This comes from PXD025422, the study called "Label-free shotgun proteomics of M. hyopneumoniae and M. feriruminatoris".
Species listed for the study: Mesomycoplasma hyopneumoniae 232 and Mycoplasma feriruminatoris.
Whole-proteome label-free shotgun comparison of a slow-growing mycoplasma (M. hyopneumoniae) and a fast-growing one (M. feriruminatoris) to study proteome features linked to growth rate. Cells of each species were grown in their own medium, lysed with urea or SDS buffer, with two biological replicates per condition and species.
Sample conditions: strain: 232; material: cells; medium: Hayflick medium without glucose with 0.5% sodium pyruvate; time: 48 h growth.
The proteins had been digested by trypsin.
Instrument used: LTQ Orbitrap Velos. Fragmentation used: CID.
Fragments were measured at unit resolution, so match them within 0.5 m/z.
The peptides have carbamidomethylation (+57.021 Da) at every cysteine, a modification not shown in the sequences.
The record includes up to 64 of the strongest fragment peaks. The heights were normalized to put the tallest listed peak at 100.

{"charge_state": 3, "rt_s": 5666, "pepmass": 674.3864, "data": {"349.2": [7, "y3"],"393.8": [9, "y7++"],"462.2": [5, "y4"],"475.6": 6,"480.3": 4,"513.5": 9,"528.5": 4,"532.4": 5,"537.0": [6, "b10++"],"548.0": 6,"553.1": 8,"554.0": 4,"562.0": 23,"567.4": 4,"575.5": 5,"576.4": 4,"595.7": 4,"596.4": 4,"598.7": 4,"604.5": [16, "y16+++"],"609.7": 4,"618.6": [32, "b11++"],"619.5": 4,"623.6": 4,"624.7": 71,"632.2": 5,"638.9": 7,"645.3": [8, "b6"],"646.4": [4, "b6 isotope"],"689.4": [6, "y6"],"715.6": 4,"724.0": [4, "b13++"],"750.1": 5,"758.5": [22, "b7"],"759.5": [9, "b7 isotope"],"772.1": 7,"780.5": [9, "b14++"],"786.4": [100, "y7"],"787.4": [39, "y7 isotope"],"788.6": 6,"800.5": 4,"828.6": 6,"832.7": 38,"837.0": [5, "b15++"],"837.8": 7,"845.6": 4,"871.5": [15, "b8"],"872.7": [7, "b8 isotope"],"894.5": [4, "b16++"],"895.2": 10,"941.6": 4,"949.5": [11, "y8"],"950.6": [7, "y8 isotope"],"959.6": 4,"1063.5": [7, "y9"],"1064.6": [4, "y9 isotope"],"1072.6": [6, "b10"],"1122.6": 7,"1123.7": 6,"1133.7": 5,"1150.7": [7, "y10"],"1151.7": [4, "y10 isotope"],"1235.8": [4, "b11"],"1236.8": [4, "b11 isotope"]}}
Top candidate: IPHAILLISNYPNLLDSK, probability 99%
Modified residues: none; Monoisotopic mass: 2020.1357 Da; Bonds covered: 12 of 17; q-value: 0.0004; Protein: DNA polymerase III subunit (mhp119, Q601T2); Position in protein: 21-38; Organism: Mesomycoplasma hyopneumoniae